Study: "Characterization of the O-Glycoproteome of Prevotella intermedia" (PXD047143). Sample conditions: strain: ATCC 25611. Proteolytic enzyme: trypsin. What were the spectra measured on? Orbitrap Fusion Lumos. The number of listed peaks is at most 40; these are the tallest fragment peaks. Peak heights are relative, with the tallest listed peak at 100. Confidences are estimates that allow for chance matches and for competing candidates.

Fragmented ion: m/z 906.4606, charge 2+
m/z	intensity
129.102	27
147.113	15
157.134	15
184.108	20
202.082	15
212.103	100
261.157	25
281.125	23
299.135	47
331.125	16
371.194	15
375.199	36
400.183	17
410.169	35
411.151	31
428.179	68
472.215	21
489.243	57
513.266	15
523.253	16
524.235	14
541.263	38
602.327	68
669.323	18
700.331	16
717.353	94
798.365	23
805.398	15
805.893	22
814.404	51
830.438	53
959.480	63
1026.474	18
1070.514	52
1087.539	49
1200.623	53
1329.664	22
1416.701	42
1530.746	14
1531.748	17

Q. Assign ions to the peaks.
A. y1+ (147.113); y2+ (261.157); y3+ (375.199); y4+ (489.243); y5+ (602.327); y6+ (717.353); y7+ (830.438); y8+ (959.480); y9+ (1087.539); y10+ (1200.623); y11+ (1329.664); y12+ (1416.701); y13+ (1530.746); y14++ (814.404); y1-H2O+ (129.102); y4-NH3+ (472.215); y6-NH3+ (700.331); y9-NH3+ (1070.514); y14-H2O++ (805.398); y14-NH3++ (805.893); a2+ (157.134); int(PN-CO) (184.108); int(NS) (202.082); int(PN) (212.103); int(PNS-H2O) (281.125); int(PNS) (299.135); int(NSE) (331.125); int(ELQ) (371.194); int(PNSE) (428.179); int(PNSEL) (541.263); int(PNSELQ) (669.323); y13+ isotope (1531.748)

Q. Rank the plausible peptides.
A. LAPNSELQEIDLNNNK (99%)

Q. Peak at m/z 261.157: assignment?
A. m/z 261.157, ion y2+, the last 2 residues (NK), charge 1+.

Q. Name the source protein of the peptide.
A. Uncharacterized protein (CTM50_08815, A0A2D3NCG5), residues 157 to 172 (shared; other genes: 5).

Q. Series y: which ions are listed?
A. y1, y2, y3, y4, y5, y6, y7, y8, y9, y10, y11, y12, y13 and y14.

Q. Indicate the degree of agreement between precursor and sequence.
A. Using the theoretical m/z of 906.4603, one obtains an error of +0.3 ppm.